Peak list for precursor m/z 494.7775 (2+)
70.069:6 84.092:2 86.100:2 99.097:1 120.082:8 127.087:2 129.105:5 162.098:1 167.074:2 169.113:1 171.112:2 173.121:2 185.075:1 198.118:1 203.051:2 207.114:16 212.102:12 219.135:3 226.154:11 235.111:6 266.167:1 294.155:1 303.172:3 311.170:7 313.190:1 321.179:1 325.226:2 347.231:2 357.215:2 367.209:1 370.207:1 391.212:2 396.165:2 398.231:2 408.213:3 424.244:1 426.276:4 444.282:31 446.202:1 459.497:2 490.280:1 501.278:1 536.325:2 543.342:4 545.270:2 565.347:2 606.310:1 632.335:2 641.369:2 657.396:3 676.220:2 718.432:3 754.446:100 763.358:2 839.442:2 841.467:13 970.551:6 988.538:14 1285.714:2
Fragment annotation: 219.135 (y2 +SL), 347.231 (y3 +K), 444.282 (y4 +P), 543.342 (y5 +V), 657.396 (y6 +N), 754.446 (y7 +P), 841.467 (y8 +S), 235.111 (b2 +FS), 446.202 (b4 +PN), 545.270 (b5 +V), 426.276 (y4-H2O), 839.442 (b8-H2O), 207.114 (a2), 988.538 (prec), 212.102 (internal-PN), 226.154 (internal-PK), 311.170 (internal-PNV), 313.190 (internal-PKS), 325.226 (internal-VPK), 536.325 (internal-PNVPK), 120.082 (imm(F))
What it could be:
  FSPNVPKSL, 99%
Modified residues: none
Elemental formula: C46H73N11O13
Intensity explained: 76%
Bond coverage: 7 of 8
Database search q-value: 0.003
Protein match: Tyrosine-protein phosphatase non-receptor type 22 (PTPN22, Q9Y2R2)
Stretches of unproven order: S8-L9

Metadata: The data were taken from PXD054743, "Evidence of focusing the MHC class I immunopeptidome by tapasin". The sample material stems from Homo sapiens. Conditions of this sample: strain: LCL 721.220; material: B-lymphoblast cell line; genotype: HLA-B*44:05 W147A mutant with tapasin; extract: MHC class I immunoaffinity purified peptides, acid eluted; fraction: 4. The peptides were analyzed without enzymatic digestion. Instrument: TripleTOF 5600.